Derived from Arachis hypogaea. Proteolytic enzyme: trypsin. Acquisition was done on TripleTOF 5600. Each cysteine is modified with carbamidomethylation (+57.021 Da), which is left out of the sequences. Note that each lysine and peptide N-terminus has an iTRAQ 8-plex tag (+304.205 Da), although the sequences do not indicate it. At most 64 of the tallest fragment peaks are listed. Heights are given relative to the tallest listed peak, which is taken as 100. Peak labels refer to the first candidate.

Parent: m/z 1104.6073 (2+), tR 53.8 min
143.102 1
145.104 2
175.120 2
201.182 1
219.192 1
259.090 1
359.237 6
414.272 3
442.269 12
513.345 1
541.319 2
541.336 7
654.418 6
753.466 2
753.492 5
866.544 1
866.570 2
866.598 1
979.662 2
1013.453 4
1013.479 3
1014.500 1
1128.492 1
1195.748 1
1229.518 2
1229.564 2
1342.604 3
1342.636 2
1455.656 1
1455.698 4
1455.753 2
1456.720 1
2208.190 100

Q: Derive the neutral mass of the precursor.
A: Neutral mass = 2 × (m/z − 1.00728) = 2207.200 Da.

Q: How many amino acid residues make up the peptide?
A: 17 residues in total.

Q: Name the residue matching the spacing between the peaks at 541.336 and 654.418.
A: The peaks are 113.082 apart, matching leucine or isoleucine (L/I) with residue mass 113.084.

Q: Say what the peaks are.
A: y(1)+ = 175.120, y(3)+ = 359.237, y(9)+ = 1013.479, y(10)+ = 1128.492, y(11)+ = 1229.564, y(12)+ = 1342.636, y(13)+ = 1455.698, b(1)+ = 442.269, b(2)+ = 541.336, b(3)+ = 654.418, b(4)+ = 753.492, b(5)+ = 866.570, b(6)+ = 979.662, b(8)+ = 1195.748, a(1)+ = 414.272, a(2)+ = 513.345, prec+ = 2208.190

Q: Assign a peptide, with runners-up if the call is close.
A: HVLVILTDMSSYADALR (99%)

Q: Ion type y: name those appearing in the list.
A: y1, y3, y9, y10, y11, y12 and y13.

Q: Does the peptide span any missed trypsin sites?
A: None present.